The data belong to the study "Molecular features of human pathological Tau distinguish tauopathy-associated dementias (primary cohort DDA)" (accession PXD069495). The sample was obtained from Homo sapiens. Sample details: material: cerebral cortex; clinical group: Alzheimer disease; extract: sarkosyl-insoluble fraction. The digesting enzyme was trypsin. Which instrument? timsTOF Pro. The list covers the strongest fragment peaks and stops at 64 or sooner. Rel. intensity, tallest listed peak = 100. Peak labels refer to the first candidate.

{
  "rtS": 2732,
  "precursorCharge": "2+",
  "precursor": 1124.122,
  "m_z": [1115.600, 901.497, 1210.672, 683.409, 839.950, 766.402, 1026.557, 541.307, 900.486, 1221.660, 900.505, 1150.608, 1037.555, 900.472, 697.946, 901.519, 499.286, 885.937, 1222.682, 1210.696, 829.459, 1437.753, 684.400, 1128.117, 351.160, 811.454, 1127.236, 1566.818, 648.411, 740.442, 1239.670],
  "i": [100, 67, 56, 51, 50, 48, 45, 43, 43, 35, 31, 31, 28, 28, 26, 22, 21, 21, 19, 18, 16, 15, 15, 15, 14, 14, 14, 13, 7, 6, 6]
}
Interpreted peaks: 829.459: y7, 900.486: y8, 1037.555: y9, 1221.660: y11, 499.286: b5, 683.409: b7, 811.454: b8, 1026.557: b10, 1210.672: b12, 1115.600: parent-NH3 2+
Call: KAAVEALQSQALHATSQQPLR
Assignment confidence: 0.90
Elemental formula: C96H163N31O31
Theoretical neutral mass: 2246.2131 Da
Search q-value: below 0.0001